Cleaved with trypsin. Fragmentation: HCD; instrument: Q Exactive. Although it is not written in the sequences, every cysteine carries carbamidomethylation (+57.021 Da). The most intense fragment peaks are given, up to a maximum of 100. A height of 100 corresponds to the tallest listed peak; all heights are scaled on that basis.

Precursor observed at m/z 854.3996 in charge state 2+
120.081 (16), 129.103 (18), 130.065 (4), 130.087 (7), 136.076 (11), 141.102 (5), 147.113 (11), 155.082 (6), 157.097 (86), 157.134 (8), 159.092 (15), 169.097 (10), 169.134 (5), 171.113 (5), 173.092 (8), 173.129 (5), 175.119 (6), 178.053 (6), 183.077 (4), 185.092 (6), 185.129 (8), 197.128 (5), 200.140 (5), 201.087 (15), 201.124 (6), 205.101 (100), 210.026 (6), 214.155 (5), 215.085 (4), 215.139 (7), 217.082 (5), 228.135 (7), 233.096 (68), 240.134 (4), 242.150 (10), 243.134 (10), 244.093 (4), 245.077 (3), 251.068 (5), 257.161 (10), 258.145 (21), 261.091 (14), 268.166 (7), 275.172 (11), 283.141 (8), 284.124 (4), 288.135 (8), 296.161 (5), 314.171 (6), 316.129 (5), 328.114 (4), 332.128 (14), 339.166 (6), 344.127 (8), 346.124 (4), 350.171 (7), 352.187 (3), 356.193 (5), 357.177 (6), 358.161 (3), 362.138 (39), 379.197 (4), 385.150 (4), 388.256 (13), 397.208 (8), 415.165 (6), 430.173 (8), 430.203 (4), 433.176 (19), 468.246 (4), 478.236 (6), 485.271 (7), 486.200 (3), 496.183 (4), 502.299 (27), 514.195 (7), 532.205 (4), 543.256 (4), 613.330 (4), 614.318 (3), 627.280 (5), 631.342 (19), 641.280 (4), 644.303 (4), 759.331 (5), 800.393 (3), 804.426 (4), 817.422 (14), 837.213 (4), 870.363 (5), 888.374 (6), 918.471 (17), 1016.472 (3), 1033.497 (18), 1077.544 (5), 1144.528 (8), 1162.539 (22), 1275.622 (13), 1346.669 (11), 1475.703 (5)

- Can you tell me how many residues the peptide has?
  14 residues in total.

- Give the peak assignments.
  205.101 (a2); 233.096 (b2); 362.138 (b3); 502.299 (y4); 1162.539 (y9); 258.145 (y2-NH3); 631.342 (y5); 433.176 (b4); 1033.497 (y8); 129.103 (y1-H2O); 918.471 (y7); 159.092 (imm. W); 201.087 (EA internal); 817.422 (y6); 332.128 (MEA internal); 261.091 (ME internal); 388.256 (y3); 1275.622 (y10); 275.172 (y2); 147.113 (y1); 1346.669 (y11); 243.134 (LE internal); 257.161 (y2-H2O); 242.150 (LQ internal); 344.127 (b3-H2O); 173.092 (EA-CO internal); 430.173 (WEN internal); 1144.528 (y9-H2O); 185.129 (AL internal); 288.135 (TW internal); 157.134 (AL-CO internal); 228.135 (NL internal); 215.139 (LE-CO internal); 485.271 (y4-NH3); 130.087 (y1-NH3); 314.171 (EAL internal); 357.177 (ENL internal); 339.166 (ENL-H2O internal); 415.165 (b4-H2O); 296.161 (EAL-H2O internal); 1475.703 (y12); 217.082 (DT internal); 214.155 (LQ-CO internal); 316.129 (WE internal); 356.193 (NLQ internal); 200.140 (NL-CO internal); 215.085 (b2-H2O); 183.077 (EA-H2O internal); 346.124 (EDT internal); 244.093 (EN internal); 613.330 (y5-H2O); 328.114 (EDT-H2O internal); 532.205 (EDTW internal); 543.256 (WENL internal); 1016.472 (y8-NH3); 614.318 (y5-NH3); 245.077 (ED internal); 358.161 (LED internal); 800.393 (y6-NH3)

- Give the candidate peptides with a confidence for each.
  TMEALEDTWENLQK
Certainty: 0.99

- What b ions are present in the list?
  b2, b3 and b4.

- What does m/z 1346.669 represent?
  That's y11 at m/z 1346.669, in other words the last 11 residues (ALEDTWENLQK), charge 1+.

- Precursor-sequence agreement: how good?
  m/z (calc) = 854.3984; error = +1.5 ppm.